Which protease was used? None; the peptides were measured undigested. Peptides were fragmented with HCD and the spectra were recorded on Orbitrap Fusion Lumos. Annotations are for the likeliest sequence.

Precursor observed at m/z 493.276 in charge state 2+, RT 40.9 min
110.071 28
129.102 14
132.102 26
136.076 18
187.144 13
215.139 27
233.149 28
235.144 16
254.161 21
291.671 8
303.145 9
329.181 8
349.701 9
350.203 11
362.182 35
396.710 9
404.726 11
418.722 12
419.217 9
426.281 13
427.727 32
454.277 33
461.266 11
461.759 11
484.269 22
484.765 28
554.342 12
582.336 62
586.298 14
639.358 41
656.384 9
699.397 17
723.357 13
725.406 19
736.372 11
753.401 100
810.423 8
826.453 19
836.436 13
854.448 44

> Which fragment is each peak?
ion	m/z
y(1)	132.102
y(2)	233.149
b(2)	254.161
b(4)	454.277
b(5)	582.336
b(5)(2+)	291.671
b(6)	639.358
b(7)	753.401
b(8)	854.448
b(8)(2+)	427.727
y(2)-H2O	215.139
y(3)-H2O	329.181
b(7)-NH3	736.372
b(8)-H2O	836.436
b(8)-H2O(2+)	418.722
b(8)-NH3(2+)	419.217
a(4)	426.281
a(5)	554.342
a(7)	725.406
a(8)	826.453
p-H2O(2+)	484.269
p-NH3(2+)	484.765

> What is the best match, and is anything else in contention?
RPSLQGNTL [very strong]

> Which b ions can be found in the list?
b2, b4, b5, b6, b7 and b8.

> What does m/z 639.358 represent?
Peak m/z 639.358 -> b(6): the first 6 residues (RPSLQG), charge 1+.

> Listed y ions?
y1 and y2.

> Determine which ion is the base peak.
m/z 753.401 represents b(7), namely the first 7 residues (RPSLQGN), charge 1+.